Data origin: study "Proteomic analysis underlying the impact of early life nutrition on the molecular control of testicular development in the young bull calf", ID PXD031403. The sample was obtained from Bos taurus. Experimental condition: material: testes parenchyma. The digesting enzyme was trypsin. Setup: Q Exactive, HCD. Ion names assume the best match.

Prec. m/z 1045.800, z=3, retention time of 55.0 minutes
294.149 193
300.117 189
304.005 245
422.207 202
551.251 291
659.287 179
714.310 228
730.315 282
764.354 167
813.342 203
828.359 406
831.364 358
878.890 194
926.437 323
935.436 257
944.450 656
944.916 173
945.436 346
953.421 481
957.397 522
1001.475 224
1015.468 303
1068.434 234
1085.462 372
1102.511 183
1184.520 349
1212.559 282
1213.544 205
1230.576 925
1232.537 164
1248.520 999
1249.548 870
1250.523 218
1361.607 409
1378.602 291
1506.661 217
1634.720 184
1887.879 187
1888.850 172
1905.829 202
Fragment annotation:
* 294.149 = y2 +M[+15.9949]K
* 422.207 = y3 +Q
* 551.251 = y4 +E
* 714.310 = y5 +Y
* 828.359 = y6 +N
* 957.397 = y7 +E
* 1085.462 = y8 +Q
* 1248.520 = y9 +Y
* 1361.607 = y10 +I
* 1905.829 = y16
* 953.421 = y16++
* 659.287 = b6
* 730.315 = b7 +A
* 831.364 = b8 +T
* 944.450 = b9 +L
* 1001.475 = b10 +G
* 1102.511 = b11 +T
* 1230.576 = b12 +Q
* 1887.879 = b19
* 764.354 = y6-CH4SO
* 1068.434 = y8-NH3
* 1184.520 = y9-CH4SO
* 944.916 = y16-NH3++
* 813.342 = b8-H2O
* 926.437 = b9-H2O
* 1212.559 = b12-H2O
* 1213.544 = b12-NH3
* 878.890 = b18-H2O++
* 935.436 = b19-H2O++
* 300.117 = int(PDS)
Best match: YHGDSVATLGTQPDSSSAIYQENYEQM[+15.9949]K
Posterior probability: 99%
Close rivals: none found
Calculated mass: 3134.3775 Da | Matched intensity: 77% | Cleavages seen: 16 of 27